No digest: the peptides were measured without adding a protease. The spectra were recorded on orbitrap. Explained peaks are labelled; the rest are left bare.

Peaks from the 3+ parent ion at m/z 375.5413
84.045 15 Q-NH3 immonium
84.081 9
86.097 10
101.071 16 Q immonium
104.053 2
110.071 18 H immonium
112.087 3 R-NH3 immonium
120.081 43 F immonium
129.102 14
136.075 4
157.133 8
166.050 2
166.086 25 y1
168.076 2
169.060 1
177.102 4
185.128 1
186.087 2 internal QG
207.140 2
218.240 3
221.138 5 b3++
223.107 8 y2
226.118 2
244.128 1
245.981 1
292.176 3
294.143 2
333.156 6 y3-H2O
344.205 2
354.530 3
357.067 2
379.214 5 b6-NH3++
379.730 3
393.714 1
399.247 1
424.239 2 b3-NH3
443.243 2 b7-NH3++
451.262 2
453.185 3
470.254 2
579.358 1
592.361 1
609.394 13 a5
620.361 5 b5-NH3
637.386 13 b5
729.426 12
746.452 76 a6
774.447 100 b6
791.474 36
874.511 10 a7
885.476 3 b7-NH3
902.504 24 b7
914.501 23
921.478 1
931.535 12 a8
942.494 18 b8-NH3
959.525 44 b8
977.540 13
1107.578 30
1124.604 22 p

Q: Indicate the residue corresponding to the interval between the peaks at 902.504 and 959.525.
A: That is a gap of 57.021, so it matches glycine (G) (residue mass 57.021).

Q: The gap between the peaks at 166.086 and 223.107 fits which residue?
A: Observed 57.021, residue mass 57.021, matched to glycine (G).

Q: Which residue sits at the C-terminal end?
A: Phenylalanine [F].

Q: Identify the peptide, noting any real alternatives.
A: RQRPVHQGF (0.99)

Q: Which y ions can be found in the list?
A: y1 and y2.

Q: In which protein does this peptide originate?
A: Melanocyte-stimulating hormone receptor (MC1R, Q01726), residues 227 to 235.

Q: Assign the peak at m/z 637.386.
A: That peak, m/z 637.386, is b5: the first 5 residues (RQRPV), charge 1+.

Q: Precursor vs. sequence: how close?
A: By calculation the m/z is 375.5406, which means an error of +1.9 ppm.